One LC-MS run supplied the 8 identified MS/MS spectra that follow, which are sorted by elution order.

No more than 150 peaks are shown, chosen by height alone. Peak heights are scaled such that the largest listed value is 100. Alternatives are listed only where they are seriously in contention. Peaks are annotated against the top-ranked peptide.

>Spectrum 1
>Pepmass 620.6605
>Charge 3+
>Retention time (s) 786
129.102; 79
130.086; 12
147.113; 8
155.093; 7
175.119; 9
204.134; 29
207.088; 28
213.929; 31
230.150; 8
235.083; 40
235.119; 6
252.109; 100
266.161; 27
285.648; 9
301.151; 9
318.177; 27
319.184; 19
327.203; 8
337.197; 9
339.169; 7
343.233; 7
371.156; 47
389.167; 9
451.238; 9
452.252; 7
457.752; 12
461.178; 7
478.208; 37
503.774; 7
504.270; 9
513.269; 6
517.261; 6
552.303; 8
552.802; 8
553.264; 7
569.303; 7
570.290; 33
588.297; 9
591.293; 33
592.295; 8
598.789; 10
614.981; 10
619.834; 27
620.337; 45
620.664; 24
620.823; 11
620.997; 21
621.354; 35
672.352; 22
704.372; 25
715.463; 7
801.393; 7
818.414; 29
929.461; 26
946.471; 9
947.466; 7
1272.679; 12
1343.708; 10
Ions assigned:
y1+	147.11
y2+	204.13
y3+	318.18
y4+	478.21
y5+	591.29
y6+	704.37
y7+	818.41
y8+	946.47
y11+	1272.68
y12+	1343.71
y12++	672.35
b2+	252.11
b3+	389.17
b4+	517.26
b5+	588.30
b8++	457.75
y1-H2O+	129.10
y1-NH3+	130.09
y3-NH3+	301.15
y4-NH3+	461.18
y7-NH3+	801.39
y8-NH3+	929.46
b2-NH3+	235.08
b3-H2O+	371.16
b5-H2O+	570.29
b5-H2O++	285.65
b9-NH3++	513.27
prec-NH3+++	614.98
prec+++	620.66
int. TK	230.15
int. HK	266.16
int. PTK	327.20
int. HKA	337.20
int. NHKA	451.24
int. PTKQN	569.30
y5+ 13C	592.30
prec+++ 13C	621.00
y8+ 13C	947.47
Possible peptides:
- HNHKAPTKQNLLC(+57.02)NGK [0.99]

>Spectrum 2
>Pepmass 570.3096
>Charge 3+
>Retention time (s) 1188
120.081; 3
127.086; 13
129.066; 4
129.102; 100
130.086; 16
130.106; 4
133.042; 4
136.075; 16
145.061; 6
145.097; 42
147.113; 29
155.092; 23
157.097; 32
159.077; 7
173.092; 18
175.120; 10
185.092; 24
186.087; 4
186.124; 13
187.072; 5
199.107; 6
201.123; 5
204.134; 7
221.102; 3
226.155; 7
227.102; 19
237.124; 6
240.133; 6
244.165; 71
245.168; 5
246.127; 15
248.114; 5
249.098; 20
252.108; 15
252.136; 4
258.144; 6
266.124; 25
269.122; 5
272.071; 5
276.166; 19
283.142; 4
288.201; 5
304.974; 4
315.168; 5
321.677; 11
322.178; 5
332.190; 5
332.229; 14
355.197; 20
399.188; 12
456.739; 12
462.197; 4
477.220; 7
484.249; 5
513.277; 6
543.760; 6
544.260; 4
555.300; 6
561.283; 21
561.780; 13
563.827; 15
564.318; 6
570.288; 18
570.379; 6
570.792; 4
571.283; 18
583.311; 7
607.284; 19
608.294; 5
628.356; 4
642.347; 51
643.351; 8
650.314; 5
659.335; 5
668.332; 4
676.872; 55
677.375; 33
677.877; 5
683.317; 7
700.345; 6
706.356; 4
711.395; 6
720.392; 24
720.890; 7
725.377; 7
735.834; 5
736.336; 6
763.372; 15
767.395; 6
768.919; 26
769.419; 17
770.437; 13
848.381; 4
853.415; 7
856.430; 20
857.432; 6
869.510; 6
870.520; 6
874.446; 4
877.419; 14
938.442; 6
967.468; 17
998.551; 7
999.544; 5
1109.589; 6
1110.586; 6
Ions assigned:
y1+	147.11
y2+	244.17
y6+	642.35
y6++	321.68
y7+	770.44
y8+	869.51
y9+	998.55
y10++	563.83
y12++	676.87
y13++	720.39
y14++	768.92
b2+	173.09
y1-H2O+	129.10
y1-NH3+	130.09
y2-H2O+	226.16
y3-H2O+	355.20
b3-H2O+	252.14
a2+	145.10
int. PATE	399.19
int. PEKEV	583.31
y1-H2O+ 13C	130.11
y2+ 13C	245.17
y6++ 13C	322.18
y6+ 13C	643.35
y12++ 13C	677.38
y12++ 13C2	677.88
y13++ 13C	720.89
y14++ 13C	769.42
y8+ 13C	870.52
Possible peptides:
- ATPSPEKEVKPATEPK [0.99]

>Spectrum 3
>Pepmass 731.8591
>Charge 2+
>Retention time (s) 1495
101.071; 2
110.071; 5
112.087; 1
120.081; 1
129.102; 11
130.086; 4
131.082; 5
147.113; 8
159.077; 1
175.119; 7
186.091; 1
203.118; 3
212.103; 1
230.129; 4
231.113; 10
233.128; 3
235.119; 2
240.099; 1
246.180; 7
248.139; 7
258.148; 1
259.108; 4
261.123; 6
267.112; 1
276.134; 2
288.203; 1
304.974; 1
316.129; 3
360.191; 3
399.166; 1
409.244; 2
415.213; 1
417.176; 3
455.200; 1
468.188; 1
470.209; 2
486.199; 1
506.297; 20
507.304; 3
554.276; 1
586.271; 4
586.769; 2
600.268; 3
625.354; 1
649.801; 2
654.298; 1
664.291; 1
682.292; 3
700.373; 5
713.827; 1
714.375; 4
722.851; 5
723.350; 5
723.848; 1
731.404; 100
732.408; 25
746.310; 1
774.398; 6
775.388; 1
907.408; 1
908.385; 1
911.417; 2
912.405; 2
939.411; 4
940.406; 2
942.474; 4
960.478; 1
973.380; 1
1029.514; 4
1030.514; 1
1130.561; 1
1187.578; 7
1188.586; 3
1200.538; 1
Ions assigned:
y1+	147.11
y2+	246.18
y3+	409.24
y4+	506.30
y6+	700.37
y8+	942.47
y9+	1029.51
y10+	1130.56
y11+	1187.58
b2+	276.13
y1-H2O+	129.10
y1-NH3+	130.09
b2-NH3+	259.11
b3-NH3+	316.13
b4-NH3+	417.18
b7-NH3+	746.31
b9-H2O+	939.41
b9-H2O++	470.21
b11-H2O++	600.27
b12-H2O++	649.80
a1+	101.07
a2+	248.14
prec-H2O++	722.85
prec-NH3++	723.35
int. GT-CO	131.08
int. GT	159.08
int. PY-CO	233.13
int. HP	235.12
int. PY	261.12
int. PYV	360.19
int. GHPY	455.20
imm. H	110.07
imm. F	120.08
y4+ 13C	507.30
prec-NH3++ 13C	723.85
y9+ 13C	1030.51
y11+ 13C	1188.59
Possible peptides:
- QFGTSNQGHPYVK [0.99]

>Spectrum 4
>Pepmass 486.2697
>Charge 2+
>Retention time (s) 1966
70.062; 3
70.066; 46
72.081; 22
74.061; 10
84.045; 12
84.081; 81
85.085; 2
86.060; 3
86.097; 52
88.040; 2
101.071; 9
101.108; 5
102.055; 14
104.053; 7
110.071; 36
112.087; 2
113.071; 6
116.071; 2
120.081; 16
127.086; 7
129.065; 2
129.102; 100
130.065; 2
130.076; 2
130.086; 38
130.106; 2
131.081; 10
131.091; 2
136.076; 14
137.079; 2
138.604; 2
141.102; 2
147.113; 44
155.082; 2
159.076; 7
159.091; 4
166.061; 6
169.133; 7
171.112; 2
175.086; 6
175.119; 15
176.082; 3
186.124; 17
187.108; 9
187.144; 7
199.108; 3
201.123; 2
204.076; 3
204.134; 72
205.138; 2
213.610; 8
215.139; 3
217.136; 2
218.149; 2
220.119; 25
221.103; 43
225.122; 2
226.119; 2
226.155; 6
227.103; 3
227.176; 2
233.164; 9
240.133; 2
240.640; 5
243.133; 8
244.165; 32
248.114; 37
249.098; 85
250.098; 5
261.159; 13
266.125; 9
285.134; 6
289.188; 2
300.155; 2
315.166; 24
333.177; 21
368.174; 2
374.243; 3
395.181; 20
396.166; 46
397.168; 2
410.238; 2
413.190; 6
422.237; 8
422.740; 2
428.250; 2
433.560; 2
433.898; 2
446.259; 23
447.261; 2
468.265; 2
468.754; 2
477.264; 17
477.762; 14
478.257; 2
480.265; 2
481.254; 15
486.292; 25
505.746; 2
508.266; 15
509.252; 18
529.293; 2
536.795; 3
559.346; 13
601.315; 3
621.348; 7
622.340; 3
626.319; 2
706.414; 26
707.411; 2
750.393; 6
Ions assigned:
y1+	147.11
y2+	204.13
y3+	333.18
y4+	446.26
y5+	559.35
y6+	706.41
y7++	422.24
b2+	266.13
b3+	413.19
y1-H2O+	129.10
y1-NH3+	130.09
y2-H2O+	186.12
y2-NH3+	187.11
y3-H2O+	315.17
y4-H2O+	428.25
b2-H2O+	248.11
b2-NH3+	249.10
b3-H2O+	395.18
b3-NH3+	396.17
b4-H2O+	508.27
b4-NH3+	509.25
b5-H2O+	621.35
b5-NH3+	622.34
b6-H2O+	750.39
a1+	101.07
prec-H2O++	477.26
int. LE-CO	215.14
int. LE-H2O	225.12
int. IL	227.18
int. FI-CO	233.16
int. LE	243.13
int. FI	261.16
int. HF	285.13
int. LEG	300.16
int. FIL	374.24
imm. E-H2O	84.05
imm. K-NH3	84.08
imm. L/I	86.10
imm. K	101.11
imm. E	102.06
imm. H	110.07
imm. F	120.08
imm. K-NH3 13C	85.09
y1-NH3+ 13C	131.09
y2+ 13C	205.14
b2-NH3+ 13C	250.10
b3-NH3+ 13C	397.17
y7++ 13C	422.74
y4+ 13C	447.26
prec-H2O++ 13C	477.76
y6+ 13C	707.41
Possible peptides:
- QHFILEGK [0.99]

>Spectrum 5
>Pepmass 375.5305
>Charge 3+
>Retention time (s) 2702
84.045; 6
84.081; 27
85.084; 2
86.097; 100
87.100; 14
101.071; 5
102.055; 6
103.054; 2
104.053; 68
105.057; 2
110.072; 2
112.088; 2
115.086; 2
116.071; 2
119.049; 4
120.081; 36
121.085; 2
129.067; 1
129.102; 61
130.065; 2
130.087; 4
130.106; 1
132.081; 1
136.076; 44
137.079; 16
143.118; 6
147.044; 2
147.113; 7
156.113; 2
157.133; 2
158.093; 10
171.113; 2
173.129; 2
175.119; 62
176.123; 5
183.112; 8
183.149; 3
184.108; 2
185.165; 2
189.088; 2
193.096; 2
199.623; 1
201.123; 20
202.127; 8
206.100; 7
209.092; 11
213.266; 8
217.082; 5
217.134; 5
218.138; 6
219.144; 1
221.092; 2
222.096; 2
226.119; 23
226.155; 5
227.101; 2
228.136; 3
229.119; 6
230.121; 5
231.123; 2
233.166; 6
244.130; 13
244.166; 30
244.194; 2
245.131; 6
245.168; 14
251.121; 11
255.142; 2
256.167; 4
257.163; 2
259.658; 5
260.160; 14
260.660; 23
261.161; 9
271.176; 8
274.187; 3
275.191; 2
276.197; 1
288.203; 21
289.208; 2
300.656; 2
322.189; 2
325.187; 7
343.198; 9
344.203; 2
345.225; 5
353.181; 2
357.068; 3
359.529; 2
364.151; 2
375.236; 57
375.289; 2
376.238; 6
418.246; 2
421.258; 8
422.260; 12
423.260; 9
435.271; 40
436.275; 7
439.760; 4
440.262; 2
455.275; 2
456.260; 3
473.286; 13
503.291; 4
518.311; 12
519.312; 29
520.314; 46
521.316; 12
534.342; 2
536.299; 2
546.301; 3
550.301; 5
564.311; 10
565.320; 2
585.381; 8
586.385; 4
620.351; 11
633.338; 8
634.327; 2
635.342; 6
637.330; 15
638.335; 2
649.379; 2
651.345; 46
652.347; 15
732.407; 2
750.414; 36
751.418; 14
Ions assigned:
y1+	175.12
y2+	288.20
y3+	435.27
y3++	218.14
y4+	564.31
y5+	651.35
y6+	750.41
y7++	439.76
y1-NH3+	158.09
y2-NH3+	271.18
y3-NH3+	418.25
y4-H2O+	546.30
y5-H2O+	633.34
y6-H2O+	732.41
int. SE-CO	189.09
int. SE	217.08
int. FL-CO	233.17
int. DK	244.13
int. FL	261.16
int. DKV	343.20
int. SEF	364.15
imm. E-H2O	84.05
imm. K-NH3	84.08
imm. L/I	86.10
imm. E	102.06
imm. M	104.05
imm. R-NH3	112.09
imm. F	120.08
imm. K-NH3 13C	85.08
imm. L/I 13C	87.10
imm. M 13C	105.06
imm. F 13C	121.09
y1+ 13C	176.12
y2+ 13C	289.21
int. DKV 13C	344.20
y3+ 13C	436.28
y7++ 13C	440.26
y4+ 13C	565.32
y5+ 13C	652.35
y6+ 13C	751.42
Possible peptides:
- MDKVSEFLR [0.99]

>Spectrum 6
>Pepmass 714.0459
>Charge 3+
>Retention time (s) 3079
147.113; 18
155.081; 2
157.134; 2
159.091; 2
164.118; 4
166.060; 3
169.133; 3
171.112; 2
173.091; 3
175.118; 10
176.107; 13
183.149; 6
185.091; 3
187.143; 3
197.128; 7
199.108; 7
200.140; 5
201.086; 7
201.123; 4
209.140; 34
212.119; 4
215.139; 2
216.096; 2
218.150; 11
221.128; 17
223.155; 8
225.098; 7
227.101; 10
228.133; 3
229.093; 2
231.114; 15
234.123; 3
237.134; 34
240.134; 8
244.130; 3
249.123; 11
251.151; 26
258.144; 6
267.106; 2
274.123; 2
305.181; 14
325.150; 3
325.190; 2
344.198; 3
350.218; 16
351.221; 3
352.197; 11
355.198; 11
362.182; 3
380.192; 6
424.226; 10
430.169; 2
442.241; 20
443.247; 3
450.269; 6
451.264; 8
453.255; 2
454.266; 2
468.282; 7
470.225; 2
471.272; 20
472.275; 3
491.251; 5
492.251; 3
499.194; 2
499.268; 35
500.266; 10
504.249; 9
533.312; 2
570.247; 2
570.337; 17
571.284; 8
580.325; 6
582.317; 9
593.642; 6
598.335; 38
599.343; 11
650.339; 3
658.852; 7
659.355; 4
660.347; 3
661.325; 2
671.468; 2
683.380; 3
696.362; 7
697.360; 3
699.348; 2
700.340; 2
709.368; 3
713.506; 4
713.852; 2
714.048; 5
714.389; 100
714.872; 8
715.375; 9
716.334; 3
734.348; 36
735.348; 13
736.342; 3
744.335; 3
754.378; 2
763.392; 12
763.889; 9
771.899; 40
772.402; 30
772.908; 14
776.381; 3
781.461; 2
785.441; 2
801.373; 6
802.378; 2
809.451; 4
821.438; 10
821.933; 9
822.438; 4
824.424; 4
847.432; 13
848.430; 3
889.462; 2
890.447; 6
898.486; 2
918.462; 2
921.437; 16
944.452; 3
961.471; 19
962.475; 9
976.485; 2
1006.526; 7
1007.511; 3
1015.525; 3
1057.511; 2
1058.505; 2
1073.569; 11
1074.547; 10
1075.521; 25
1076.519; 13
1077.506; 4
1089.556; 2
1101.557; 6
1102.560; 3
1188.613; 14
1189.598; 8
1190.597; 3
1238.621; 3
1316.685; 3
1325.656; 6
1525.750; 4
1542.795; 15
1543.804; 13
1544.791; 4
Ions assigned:
y1+	147.11
y2+	218.15
y3+	305.18
y4+	442.24
y5+	571.28
y6+	734.35
y7+	847.43
y8+	961.47
y9+	1075.52
y10+	1188.61
y11+	1316.69
y11++	658.85
y13+	1542.80
y13++	771.90
y14++	821.44
y15+++	593.64
b2+	249.12
b4+	499.27
b5+	598.34
b7+	824.42
b9++	533.31
y2-H2O+	200.14
y2-NH3+	201.12
y6-H2O+	716.33
y8-NH3+	944.45
y9-H2O+	1057.51
y11-NH3++	650.34
y13-NH3+	1525.75
y13-NH3++	763.39
b2-H2O+	231.11
b3-H2O+	344.20
b5-H2O+	580.33
a2+	221.13
a4+	471.27
a5+	570.34
prec+++	714.05
int. VP-CO	169.13
int. TL-CO	187.14
int. VP	197.13
int. PE-CO	199.11
int. HV-CO	209.14
int. TL	215.14
int. LH-CO	223.16
int. HS	225.10
int. PE	227.10
int. LN	228.13
int. NN	229.09
int. HV	237.13
int. EK-H2O	240.13
int. LH	251.15
int. EK	258.14
int. LHV	350.22
int. TLH	352.20
int. PEK	355.20
int. YEH	430.17
int. TLHV	451.26
int. VPEK	454.27
int. PEKL	468.28
int. LHV 13C	351.22
y4+ 13C	443.25
a4+ 13C	472.28
b5+ 13C	599.34
y11++ 13C	659.36
y6+ 13C	735.35
y13-NH3++ 13C	763.89
y13++ 13C	772.40
y13++ 13C2	772.91
y14++ 13C	821.93
y14++ 13C2	822.44
y7+ 13C	848.43
y8+ 13C	962.48
y9+ 13C	1076.52
y13+ 13C	1543.80
Possible peptides:
- FTLHVPEKLNNIYEHSAK [0.99]

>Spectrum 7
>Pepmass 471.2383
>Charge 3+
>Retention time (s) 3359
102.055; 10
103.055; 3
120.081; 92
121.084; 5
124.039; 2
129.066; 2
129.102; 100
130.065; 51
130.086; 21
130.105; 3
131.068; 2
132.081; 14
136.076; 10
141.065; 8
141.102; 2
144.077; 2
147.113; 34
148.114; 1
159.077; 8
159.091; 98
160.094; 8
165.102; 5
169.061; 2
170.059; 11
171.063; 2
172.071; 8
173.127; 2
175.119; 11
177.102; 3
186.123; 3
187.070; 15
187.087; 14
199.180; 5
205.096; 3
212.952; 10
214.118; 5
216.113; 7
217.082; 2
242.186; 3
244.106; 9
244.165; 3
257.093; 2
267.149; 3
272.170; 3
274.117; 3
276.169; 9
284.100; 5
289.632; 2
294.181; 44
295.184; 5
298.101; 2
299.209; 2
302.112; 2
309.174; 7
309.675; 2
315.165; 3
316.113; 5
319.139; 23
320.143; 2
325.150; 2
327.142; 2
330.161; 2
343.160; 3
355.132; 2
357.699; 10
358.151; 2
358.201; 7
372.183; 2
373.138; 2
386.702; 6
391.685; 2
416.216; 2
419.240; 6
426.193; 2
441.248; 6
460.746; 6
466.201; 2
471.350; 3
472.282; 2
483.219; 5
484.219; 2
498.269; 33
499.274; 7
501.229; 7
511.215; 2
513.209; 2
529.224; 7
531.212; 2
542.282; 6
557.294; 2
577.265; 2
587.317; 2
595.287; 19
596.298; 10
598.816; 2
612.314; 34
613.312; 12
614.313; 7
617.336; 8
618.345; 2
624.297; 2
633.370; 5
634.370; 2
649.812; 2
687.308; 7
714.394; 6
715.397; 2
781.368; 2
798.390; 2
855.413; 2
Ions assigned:
y1+	147.11
y2+	294.18
y3+	441.25
y4+	498.27
y5+	612.31
y6+	798.39
y7+	855.41
y11++	649.81
b2+	242.19
b3+	299.21
b5+	557.29
y1-H2O+	129.10
y1-NH3+	130.09
y2-H2O+	276.17
y5-NH3+	595.29
y6-NH3+	781.37
b3-H2O++	141.10
b6-H2O+	596.30
b11-H2O++	624.30
int. NG-CO	144.08
int. GE-CO	159.08
int. GE-H2O	169.06
int. NG	172.07
int. GF-CO	177.10
int. KG	186.12
int. GE	187.07
int. GF	205.10
int. GW-CO	216.11
int. GW	244.11
int. GEE-H2O	298.10
int. KGE	315.17
int. GEE	316.11
int. NGF	319.14
int. GWN	358.15
imm. E	102.06
imm. F	120.08
imm. W	159.09
imm. F 13C	121.08
y1-H2O+ 13C	130.11
y1+ 13C	148.11
imm. W 13C	160.09
y2+ 13C	295.18
int. NGF 13C	320.14
y4+ 13C	499.27
y5+ 13C	613.31
y5+ 13C2	614.31
Possible peptides:
- IKGEEGWNGFFK [0.99]

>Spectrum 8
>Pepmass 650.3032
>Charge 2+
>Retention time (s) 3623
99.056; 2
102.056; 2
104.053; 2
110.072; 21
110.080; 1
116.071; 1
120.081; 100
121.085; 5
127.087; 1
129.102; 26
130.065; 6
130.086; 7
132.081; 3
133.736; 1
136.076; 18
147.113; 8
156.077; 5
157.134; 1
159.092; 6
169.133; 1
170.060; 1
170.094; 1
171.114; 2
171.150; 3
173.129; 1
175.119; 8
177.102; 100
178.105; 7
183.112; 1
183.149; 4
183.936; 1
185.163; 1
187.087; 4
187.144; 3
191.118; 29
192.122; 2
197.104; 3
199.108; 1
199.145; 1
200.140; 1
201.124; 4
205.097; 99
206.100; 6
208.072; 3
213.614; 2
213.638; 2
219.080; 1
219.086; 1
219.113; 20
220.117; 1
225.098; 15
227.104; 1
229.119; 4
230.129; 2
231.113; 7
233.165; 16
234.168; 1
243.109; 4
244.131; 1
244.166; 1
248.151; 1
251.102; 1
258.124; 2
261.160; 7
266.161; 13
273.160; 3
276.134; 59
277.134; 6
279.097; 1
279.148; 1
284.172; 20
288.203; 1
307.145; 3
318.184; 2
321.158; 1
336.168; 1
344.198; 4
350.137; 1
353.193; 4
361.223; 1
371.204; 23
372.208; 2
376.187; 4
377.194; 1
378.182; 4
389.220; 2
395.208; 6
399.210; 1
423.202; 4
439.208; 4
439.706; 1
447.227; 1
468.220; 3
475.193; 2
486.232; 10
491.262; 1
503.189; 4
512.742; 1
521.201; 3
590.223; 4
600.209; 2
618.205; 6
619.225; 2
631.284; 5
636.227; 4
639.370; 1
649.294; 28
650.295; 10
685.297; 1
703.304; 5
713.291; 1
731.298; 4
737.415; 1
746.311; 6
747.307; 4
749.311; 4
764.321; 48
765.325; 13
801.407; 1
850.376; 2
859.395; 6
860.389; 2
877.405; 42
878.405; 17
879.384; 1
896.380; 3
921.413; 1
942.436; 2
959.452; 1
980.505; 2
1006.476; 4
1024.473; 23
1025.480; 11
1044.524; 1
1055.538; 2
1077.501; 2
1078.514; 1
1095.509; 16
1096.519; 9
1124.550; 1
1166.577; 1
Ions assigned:
y1+	147.11
y2+	284.17
y3+	371.20
y4+	486.23
y6+	764.32
y7+	877.41
y7++	439.21
y8+	1024.47
y8++	512.74
y9+	1095.51
b2+	205.10
b3+	276.13
b4+	423.20
y1-H2O+	129.10
y1-NH3+	130.09
y2-H2O+	266.16
y3-H2O+	353.19
y4-H2O+	468.22
y5-H2O+	631.28
y6-H2O+	746.31
y7-H2O+	859.40
y9-H2O+	1077.50
b2-H2O+	187.09
b3-H2O+	258.12
a2+	177.10
a4+	395.21
int. FA-CO	191.12
int. SH-CO	197.10
int. LD-CO	201.12
int. FA	219.11
int. SH	225.10
int. LD	229.12
int. FL-CO	233.17
int. DY-CO	251.10
int. FL	261.16
int. DY	279.10
int. FLD	376.19
int. AFLD	447.23
int. YDSH	503.19
imm. H	110.07
imm. F	120.08
imm. Y	136.08
imm. F 13C	121.09
a2+ 13C	178.11
int. FA-CO 13C	192.12
b2+ 13C	206.10
int. FA 13C	220.12
int. FL-CO 13C	234.17
y3+ 13C	372.21
int. FLD 13C	377.19
y7++ 13C	439.71
y6+ 13C	765.33
y7+ 13C	878.41
y8+ 13C	1025.48
y9-H2O+ 13C	1078.51
y9+ 13C	1096.52
Possible peptides:
- GFAFLDYDSHK [0.99]

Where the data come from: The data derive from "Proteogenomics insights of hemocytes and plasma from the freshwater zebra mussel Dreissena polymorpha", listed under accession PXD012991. Sample origin: Dreissena polymorpha. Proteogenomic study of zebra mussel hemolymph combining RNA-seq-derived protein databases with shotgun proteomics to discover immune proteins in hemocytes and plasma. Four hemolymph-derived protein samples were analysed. The enzyme used for digestion was trypsin. Acquisition instrument: Q Exactive.